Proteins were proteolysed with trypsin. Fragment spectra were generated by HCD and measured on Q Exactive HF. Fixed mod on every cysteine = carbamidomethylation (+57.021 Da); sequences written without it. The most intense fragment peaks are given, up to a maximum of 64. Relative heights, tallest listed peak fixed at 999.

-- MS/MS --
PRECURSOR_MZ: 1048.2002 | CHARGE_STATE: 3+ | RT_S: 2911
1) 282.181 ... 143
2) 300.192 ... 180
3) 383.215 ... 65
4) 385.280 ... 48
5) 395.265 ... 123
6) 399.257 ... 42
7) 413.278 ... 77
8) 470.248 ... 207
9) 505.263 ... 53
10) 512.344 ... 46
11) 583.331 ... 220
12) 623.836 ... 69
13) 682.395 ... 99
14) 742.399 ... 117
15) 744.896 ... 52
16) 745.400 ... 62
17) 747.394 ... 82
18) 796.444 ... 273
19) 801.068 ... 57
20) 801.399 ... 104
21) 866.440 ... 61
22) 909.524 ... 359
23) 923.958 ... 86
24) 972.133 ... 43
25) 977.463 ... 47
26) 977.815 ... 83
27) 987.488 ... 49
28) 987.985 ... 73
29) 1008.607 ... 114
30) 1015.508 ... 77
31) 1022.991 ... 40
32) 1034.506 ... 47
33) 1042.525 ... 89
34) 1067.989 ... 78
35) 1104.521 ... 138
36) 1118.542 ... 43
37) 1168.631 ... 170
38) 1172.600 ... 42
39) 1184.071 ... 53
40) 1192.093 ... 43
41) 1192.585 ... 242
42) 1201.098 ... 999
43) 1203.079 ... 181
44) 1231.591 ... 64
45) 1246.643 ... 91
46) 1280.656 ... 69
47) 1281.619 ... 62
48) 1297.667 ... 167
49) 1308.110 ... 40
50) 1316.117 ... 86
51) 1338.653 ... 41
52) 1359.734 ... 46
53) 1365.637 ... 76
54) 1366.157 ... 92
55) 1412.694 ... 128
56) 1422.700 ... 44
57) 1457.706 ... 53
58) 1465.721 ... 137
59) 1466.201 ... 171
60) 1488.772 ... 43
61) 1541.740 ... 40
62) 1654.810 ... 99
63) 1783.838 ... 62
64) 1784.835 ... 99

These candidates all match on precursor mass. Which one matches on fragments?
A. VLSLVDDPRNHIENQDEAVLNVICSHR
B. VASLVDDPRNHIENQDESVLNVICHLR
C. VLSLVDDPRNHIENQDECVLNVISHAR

Choice C (VLSLVDDPRNHIENQDECVLNVISHAR). Matching b and y ions: 19 for A, 0 for B and 27 for C.

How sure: 0.99
Peak assignments: {"282.181": "b3-H2O", "300.192": "b3", "383.215": "y3", "385.280": "a4", "395.265": "b4-H2O", "413.278": "b4", "470.248": "y4", "505.263": "int. PRNH", "512.344": "b5", "583.331": "y5", "623.836": "b11^2", "682.395": "y6", "742.399": "b7", "744.896": "b13^2", "745.400": "b13^2 isotope", "747.394": "int. PRNHIE", "796.444": "y7", "909.524": "y8", "987.985": "b17^2", "1008.607": "y9", "1042.525": "precursor-NH3^3", "1067.989": "b18^2", "1168.631": "y10", "1192.093": "y20-H2O^2", "1192.585": "y20-NH3^2", "1201.098": "y20^2", "1246.643": "b11", "1280.656": "y11-NH3", "1297.667": "y11", "1316.117": "y22^2", "1359.734": "b12", "1365.637": "y23^2", "1412.694": "y12", "1465.721": "y25^2", "1488.772": "b13", "1654.810": "y14", "1783.838": "y15", "1784.835": "y15 isotope"}